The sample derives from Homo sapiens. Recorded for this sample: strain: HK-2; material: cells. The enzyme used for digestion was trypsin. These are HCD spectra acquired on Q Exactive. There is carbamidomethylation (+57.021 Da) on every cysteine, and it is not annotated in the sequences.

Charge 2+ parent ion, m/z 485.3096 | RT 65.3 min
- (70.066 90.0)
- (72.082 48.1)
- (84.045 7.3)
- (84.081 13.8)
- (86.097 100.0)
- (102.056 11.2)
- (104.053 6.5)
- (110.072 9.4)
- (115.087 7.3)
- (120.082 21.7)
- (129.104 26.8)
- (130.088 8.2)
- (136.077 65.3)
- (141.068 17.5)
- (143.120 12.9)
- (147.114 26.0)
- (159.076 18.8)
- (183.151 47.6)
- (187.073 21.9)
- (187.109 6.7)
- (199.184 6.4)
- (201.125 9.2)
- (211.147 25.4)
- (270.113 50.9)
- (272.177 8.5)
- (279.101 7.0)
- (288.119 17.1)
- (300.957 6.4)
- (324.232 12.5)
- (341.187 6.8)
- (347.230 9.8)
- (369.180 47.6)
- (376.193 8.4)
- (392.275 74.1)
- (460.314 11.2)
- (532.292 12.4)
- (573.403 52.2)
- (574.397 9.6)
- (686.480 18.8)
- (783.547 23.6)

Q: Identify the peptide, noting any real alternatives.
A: {"ADPILISLK": "99%"}

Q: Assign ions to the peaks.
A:
P immonium 70.066
K-NH3 immonium 84.081
L/I immonium 86.097
y1-H2O 129.104
y1-NH3 130.088
y1 147.114
a2 159.076
internal-PI-CO 183.151
b2 187.073
internal-IS 201.125
internal-PI 211.147
internal-PIL 324.232
y3 347.230
y7²⁺ 392.275
y4 460.314
y5 573.403
y6 686.480
y7 783.547

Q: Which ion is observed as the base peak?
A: m/z: 86.097 | Ion: L/I immonium | Description: the immonium ion of leucine or isoleucine

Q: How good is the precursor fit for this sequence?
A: The theoretical value, m/z 485.3026, yields a relative error of +14.4 ppm.

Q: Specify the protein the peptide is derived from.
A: Coronin-1C (CORO1C, Q9ULV4), residues 383 to 391.

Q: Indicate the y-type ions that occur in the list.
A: y1, y3, y4, y5, y6 and y7.